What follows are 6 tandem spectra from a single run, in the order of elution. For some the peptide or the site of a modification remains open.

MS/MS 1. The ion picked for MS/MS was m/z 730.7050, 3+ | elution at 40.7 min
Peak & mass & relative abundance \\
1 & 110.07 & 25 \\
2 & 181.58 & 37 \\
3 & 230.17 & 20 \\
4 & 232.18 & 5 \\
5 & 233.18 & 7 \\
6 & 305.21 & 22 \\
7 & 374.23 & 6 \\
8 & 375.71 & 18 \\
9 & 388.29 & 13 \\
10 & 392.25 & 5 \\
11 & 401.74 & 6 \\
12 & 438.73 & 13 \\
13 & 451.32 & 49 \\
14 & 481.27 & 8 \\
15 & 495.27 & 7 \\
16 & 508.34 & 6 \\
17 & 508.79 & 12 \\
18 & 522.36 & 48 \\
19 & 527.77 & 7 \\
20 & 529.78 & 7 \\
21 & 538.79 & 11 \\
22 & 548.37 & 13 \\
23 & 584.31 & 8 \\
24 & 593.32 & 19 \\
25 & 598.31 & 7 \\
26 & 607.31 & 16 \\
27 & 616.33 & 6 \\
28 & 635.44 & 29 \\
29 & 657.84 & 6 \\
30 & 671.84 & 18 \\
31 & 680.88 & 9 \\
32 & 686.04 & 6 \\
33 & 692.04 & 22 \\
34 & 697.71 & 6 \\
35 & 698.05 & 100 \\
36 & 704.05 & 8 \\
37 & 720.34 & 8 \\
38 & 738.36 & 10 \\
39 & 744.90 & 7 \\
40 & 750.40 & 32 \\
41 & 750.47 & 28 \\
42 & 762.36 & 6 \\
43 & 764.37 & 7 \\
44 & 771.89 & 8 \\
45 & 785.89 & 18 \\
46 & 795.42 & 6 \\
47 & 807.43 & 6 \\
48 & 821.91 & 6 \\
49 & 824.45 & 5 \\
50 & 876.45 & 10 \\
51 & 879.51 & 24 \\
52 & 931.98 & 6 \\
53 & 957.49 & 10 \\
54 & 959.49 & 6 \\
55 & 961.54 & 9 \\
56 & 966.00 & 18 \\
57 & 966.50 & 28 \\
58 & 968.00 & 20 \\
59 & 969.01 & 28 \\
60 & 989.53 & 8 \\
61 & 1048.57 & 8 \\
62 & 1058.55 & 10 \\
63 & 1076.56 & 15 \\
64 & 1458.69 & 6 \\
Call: [+304.2071]-RSSDGS[+79.9663]LSHEDLAK[+304.2071] (0.98)
Calculated mass: 2189.0975 Da | Cleavages seen: 8 of 13 | Stretches of unproven order: R1-D4, S6-S8
Ion assignments: precursor-H3PO4+++ = 698.05; y1 = 451.32; y2 = 522.36; b4 = 750.40; y3 = 635.44; y4 = 750.47; H immonium = 110.07; y5 = 879.51; intact tag = 305.21; b4++ = 375.71; b12-H3PO4++ = 785.89; b10-H3PO4++ = 671.84; b9-H3PO4++ = 607.31; b8-H3PO4 = 1076.56; b6-H3PO4++ = 438.73; y6++ = 508.79; b8-H3PO4++ = 538.79; b6-H3PO4 = 876.45; b7-H3PO4 = 989.53; b7-H3PO4++ = 495.27; b5 = 807.43

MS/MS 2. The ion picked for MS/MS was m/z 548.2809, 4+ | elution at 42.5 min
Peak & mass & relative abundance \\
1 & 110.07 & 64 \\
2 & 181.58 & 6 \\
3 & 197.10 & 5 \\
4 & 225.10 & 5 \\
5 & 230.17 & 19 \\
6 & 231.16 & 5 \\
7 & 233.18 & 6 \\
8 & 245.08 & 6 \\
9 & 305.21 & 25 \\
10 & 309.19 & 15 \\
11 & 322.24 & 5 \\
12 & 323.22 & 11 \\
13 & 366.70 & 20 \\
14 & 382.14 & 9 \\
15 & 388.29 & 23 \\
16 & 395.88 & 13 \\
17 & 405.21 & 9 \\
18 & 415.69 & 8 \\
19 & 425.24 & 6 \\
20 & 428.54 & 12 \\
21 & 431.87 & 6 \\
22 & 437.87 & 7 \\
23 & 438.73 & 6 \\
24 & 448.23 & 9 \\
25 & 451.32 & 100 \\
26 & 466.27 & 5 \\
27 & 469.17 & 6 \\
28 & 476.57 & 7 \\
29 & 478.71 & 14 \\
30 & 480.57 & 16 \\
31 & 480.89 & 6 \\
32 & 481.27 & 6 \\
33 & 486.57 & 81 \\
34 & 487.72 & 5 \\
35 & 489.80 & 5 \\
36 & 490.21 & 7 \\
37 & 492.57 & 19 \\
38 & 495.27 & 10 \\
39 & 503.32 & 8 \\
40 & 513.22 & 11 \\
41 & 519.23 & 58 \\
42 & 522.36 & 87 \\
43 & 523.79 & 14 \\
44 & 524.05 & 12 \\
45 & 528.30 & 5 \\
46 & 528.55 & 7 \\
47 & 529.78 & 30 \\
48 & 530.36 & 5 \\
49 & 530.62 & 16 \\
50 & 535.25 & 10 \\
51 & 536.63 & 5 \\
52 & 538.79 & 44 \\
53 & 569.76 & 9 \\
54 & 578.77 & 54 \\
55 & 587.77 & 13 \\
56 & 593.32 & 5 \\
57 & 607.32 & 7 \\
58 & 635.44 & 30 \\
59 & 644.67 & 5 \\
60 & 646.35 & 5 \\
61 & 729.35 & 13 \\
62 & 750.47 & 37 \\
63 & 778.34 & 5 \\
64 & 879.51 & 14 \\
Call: [+304.2071]-RSS[+79.9663]DGSLSHEDLAK[+304.2071] (0.70); else [+304.2071]-RS[+79.9663]SDGSLSHEDLAK[+304.2071] (0.30)
The fragments leave the site open.
Ion assignments under the best match: y1 = 451.32; y2 = 522.36; H immonium = 110.07; b11+++ = 519.23; b8-H2O++ = 578.77; b8-H3PO4++ = 538.79; y4 = 750.47; y3 = 635.44; intact tag = 305.21; b4-H3PO4++ = 366.70; b3-H3PO4++ = 309.19; y5 = 879.51; precursor-H3PO4++++ = 523.79; b6-H2O++ = 478.71; b11-H3PO4++ = 729.35; b8++ = 587.77; precursor-H3PO4++++ M+1 = 524.05; b7-H2O++ = 535.25; b7-H3PO4++ = 495.27; int. HED = 382.14; b4++ = 415.69; b9+++ = 437.87; b9-H3PO4++ = 607.32; int. SHED = 469.17; b6-H3PO4++ = 438.73; int. ED = 245.08; b10+++ = 480.89; int. SH = 225.10; b6++ = 487.72; int. SH-CO = 197.10; b11++ = 778.34; b1++ = 231.16

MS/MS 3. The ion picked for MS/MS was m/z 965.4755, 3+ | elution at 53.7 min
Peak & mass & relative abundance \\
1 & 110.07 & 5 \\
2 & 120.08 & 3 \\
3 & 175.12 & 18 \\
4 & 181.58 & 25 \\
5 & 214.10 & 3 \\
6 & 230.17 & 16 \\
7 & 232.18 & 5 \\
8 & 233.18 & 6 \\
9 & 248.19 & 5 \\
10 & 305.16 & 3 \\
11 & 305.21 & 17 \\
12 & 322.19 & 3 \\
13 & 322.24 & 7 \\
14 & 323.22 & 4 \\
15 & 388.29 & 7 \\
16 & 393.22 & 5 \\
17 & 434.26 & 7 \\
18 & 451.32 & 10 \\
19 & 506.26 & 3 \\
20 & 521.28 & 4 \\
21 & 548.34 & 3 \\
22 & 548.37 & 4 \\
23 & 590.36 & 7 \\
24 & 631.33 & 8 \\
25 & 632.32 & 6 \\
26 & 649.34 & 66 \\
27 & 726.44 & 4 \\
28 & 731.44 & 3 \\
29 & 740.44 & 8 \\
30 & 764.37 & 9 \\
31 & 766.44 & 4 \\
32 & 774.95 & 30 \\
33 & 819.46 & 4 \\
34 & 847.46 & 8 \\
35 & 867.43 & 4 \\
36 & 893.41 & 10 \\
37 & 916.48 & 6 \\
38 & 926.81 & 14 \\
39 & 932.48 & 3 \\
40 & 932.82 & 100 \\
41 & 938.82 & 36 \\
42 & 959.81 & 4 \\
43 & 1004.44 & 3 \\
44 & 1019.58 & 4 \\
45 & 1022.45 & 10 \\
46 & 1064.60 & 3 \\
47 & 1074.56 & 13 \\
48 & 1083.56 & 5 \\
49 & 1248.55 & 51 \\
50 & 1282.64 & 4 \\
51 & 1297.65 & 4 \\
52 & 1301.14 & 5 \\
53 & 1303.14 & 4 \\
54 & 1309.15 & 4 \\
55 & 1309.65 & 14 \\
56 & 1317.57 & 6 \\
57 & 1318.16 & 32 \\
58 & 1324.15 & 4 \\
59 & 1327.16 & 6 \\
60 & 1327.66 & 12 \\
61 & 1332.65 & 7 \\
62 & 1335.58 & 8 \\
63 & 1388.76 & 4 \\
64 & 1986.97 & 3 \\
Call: [+304.2071]-ERQESLK[+304.2071]S[+79.9663]PEEEDQQAFR (0.65); else [+304.2071]-ERQES[+79.9663]LK[+304.2071]SPEEEDQQAFR (0.35)
The fragments leave the site open.
Ion assignments under the best match: precursor-H3PO4+++ = 932.82; y5 = 649.34; y10 = 1248.55; b8-H3PO4++ = 774.95; y1 = 175.12; intact tag = 305.21; b13-H3PO4++ = 1074.56; y8 = 1022.45; y7 = 893.41; y6 = 764.37; b7++ = 740.44; b4 = 847.46; b2 = 590.36; b1 = 434.26; b5-H2O = 916.48; y11-H3PO4 = 1317.57; y5-NH3 = 632.32; y3 = 393.22; y4 = 521.28; precursor-NH3+++ = 959.81; a4 = 819.46; y8-H2O = 1004.44; b7-H2O++ = 731.44; y2 = 322.19; F immonium = 120.08; y2-NH3 = 305.16

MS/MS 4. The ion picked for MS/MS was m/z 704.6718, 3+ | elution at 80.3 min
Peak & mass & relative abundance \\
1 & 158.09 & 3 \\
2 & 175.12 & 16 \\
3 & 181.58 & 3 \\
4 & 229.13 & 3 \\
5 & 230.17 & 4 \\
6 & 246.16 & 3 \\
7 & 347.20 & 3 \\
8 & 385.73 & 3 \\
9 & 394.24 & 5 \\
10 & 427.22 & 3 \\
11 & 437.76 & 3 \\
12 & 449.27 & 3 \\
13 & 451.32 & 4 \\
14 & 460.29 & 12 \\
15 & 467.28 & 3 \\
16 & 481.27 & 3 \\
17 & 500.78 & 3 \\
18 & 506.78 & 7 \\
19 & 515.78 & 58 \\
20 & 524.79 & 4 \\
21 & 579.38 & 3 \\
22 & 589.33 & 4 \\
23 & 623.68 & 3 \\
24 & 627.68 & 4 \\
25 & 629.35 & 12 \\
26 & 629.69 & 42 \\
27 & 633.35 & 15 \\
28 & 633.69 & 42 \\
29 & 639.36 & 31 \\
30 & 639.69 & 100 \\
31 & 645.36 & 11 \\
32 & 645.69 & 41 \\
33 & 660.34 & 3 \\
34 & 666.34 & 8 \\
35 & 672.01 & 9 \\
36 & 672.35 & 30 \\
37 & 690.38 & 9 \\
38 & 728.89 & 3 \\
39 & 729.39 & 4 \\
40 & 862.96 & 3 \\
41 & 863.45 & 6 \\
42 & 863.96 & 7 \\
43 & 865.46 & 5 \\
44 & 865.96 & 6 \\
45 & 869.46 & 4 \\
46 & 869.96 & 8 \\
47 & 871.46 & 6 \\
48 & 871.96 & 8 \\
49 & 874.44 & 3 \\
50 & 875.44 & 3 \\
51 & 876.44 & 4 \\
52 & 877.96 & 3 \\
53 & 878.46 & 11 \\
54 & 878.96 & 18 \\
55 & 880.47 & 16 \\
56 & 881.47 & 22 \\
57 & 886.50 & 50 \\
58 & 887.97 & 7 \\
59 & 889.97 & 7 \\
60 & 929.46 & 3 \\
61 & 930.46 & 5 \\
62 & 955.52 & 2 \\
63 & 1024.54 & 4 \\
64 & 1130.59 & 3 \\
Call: [+304.2071]-GSLS[+79.9663]RSSS[+79.9663]PVTELTAR (0.80); else [+304.2071]-GSLSRS[+79.9663]SS[+79.9663]PVTELTAR (0.10); else [+304.2071]-GS[+79.9663]LSRSSS[+79.9663]PVTELTAR (0.05)
The fragments leave the site open.
Ion assignments under the best match: y8 = 886.50; y1 = 175.12; y4 = 460.29; y6 = 690.38; precursor-H3PO4+++ = 672.01; b5-H3PO4++ = 394.24; y5 = 589.33; y1-NH3 = 158.09; b7-H3PO4++ = 481.27; y3 = 347.20; b6-H3PO4++ = 437.76; y2 = 246.16; y2-NH3 = 229.13; b2 = 449.27; y9-H3PO4 = 955.52

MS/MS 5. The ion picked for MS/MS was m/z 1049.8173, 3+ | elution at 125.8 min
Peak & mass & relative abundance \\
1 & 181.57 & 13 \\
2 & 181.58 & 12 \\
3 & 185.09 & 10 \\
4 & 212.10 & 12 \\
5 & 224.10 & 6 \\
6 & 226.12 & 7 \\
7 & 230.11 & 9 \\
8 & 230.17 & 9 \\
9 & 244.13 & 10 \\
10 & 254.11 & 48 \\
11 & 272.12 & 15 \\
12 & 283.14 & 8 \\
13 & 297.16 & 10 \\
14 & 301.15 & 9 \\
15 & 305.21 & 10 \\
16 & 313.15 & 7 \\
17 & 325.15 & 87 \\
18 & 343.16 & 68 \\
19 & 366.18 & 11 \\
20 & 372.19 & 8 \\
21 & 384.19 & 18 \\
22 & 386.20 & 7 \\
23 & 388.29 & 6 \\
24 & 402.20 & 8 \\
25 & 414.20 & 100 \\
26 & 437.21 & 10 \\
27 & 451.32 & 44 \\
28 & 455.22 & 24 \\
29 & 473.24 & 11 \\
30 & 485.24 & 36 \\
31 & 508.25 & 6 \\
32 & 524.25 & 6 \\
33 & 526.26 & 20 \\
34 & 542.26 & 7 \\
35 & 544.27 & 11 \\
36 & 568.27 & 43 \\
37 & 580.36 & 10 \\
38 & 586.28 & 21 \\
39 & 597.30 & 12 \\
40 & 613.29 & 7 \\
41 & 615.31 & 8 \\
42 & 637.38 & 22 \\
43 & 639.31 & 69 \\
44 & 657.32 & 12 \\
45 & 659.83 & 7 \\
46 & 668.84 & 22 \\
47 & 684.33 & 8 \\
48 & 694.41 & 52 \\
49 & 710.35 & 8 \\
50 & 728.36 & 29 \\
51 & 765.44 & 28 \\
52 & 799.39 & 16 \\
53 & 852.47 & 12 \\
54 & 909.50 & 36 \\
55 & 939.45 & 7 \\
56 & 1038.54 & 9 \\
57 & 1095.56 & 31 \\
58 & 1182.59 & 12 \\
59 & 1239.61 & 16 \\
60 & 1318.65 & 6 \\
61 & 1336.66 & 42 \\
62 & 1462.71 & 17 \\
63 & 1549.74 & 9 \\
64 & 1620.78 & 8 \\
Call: [+42.0106]-AASAAATAAASAATAASAASGS[+79.9663]PGSGEGSAGGEK[+304.2071] (0.55); else [+42.0106]-AASAAATAAAS[+79.9663]AATAASAASGSPGSGEGSAGGEK[+304.2071] (0.20); else [+42.0106]-AASAAATAAASAATAASAAS[+79.9663]GSPGSGEGSAGGEK[+304.2071] (0.05); else [+42.0106]-AASAAATAAASAAT[+79.9663]AASAASGSPGSGEGSAGGEK[+304.2071] (0.05)
The fragments leave the site open.
Ion assignments under the best match: b5 = 414.20; b4-H2O = 325.15; b8-H2O = 639.31; b4 = 343.16; y4 = 694.41; b3-H2O = 254.11; y1 = 451.32; b7-H2O = 568.27; y12 = 1336.66; b6 = 485.24; y7 = 909.50; y9 = 1095.56; b9 = 728.36; y5 = 765.44; y3 = 637.38; y12++ = 668.84; b7 = 586.28; y14-H3PO4 = 1462.71; b10 = 799.39; y11 = 1239.61; b3 = 272.12; y10 = 1182.59; b8 = 657.32; int. ASA-H2O = 212.10; y6 = 852.47; b2 = 185.09; y2 = 580.36; intact tag = 305.21; a3 = 244.13; int. ASAA = 301.15; int. ASA = 230.11; y8 = 1038.54; y15-H3PO4 = 1549.74; b9-H2O = 710.35; y16-H3PO4 = 1620.78; a5 = 386.20; y12-H2O++ = 659.83; b12-H2O = 939.45; y12-H2O = 1318.65

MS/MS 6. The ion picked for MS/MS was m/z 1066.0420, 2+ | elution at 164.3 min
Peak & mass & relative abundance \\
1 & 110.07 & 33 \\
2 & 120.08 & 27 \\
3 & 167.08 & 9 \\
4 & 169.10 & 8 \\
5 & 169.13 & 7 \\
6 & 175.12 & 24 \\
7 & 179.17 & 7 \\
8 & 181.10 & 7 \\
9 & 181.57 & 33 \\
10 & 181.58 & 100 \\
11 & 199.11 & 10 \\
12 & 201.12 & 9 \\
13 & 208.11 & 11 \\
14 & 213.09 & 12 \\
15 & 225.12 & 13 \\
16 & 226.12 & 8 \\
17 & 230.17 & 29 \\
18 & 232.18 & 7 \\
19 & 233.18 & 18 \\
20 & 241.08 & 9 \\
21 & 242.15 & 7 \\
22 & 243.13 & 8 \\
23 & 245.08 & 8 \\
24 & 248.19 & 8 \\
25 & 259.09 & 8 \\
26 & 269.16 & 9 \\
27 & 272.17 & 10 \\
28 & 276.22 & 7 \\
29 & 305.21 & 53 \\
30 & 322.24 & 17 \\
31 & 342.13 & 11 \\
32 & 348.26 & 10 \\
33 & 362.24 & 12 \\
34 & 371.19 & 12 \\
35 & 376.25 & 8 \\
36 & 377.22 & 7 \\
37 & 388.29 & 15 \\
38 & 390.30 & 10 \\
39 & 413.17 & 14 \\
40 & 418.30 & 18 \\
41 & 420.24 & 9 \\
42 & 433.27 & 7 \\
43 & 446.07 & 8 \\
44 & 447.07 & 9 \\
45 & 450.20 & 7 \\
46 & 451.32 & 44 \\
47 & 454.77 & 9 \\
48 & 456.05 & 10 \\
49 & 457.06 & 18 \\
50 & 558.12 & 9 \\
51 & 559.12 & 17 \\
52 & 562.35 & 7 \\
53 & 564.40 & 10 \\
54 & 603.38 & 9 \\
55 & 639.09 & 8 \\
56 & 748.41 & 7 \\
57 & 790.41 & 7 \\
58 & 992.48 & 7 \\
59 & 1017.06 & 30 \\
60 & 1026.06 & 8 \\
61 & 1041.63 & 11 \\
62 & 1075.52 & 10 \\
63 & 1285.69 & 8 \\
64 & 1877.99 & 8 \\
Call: [+304.2071]-GLGTDEDT[+79.9663]LIEILTTR (0.85)
Calculated mass: 2130.0782 Da | Cleavages seen: 6 of 15 | Stretches of unproven order: L2-D5, E6-D7, T8-E11
Ion assignments: intact tag = 305.21; precursor-H3PO4++ = 1017.06; y1 = 175.12; b1 = 362.24; y9-H3PO4 = 1041.63; b8-H3PO4 = 1075.52; y5 = 603.38; y11-H3PO4 = 1285.69; y3 = 377.22; b7 = 992.48; b5 = 748.41

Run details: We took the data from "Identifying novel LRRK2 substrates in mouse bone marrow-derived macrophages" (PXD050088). Sample source (organism): Mus musculus. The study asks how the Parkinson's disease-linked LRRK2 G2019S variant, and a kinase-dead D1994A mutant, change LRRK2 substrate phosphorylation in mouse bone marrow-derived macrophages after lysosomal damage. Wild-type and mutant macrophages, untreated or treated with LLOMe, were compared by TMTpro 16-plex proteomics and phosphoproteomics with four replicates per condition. Cells lysed in urea buffer, reduced, alkylated, digested with LysC and trypsin, TMTpro 16-plex labelled and pooled. Phosphopeptides enriched by sequential metal oxide affinity chromatography (SMOAC), basic reversed-phase fractionated, analysed on an Orbitrap Eclipse with HCD MS2 or SPS MS3. Digestion was done with trypsin. The peptide ions were fragmented by HCD; the mass spectrometer was Orbitrap Eclipse.